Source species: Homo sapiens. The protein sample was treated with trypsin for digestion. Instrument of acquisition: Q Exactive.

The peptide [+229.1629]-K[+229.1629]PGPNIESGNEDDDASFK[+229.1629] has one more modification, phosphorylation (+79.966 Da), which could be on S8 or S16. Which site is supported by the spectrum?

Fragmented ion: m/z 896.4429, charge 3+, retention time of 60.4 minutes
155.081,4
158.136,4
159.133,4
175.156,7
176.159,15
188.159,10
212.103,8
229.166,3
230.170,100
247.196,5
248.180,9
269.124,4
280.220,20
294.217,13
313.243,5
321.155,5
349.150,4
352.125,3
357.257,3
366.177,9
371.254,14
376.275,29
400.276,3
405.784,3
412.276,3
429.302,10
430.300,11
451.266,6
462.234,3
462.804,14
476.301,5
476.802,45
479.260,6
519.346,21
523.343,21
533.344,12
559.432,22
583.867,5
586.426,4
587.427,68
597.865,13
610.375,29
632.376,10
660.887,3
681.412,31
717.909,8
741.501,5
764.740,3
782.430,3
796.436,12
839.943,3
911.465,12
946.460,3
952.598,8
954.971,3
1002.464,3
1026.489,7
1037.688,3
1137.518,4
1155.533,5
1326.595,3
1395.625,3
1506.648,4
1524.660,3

The modified residue is S8: [+229.1629]-K[+229.1629]PGPNIES[+79.9663]GNEDDDASFK[+229.1629]. Take y3 at 610.375, y4 at 681.412 and y5 at 796.436: this evidence fits S8 and not S16.

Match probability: 0.99
Annotation:
y1 376.275
y2 523.343
y3 610.375
y4 681.412
y5 796.436
y6 911.465
y7 1026.489
y8 1155.533
y10 1326.595
b1 587.427
b1^2+ 294.217
b3 741.501
b3^2+ 371.254
b5 952.598
b5^2+ 476.802
b6^2+ 533.344
b7^2+ 597.865
y8-18 1137.518
y11-98 1395.625
y12-98 1524.660
b8-98^2+ 632.376
b9-98^2+ 660.887
b10-98^2+ 717.909
b11-98^2+ 782.430
b12-98^2+ 839.943
b14-98^2+ 954.971
a1 559.432
int PG 155.081
int PN 212.103
int GPN 269.124
int PGPN 366.177
int PGPNI 479.260
tag ion 230.170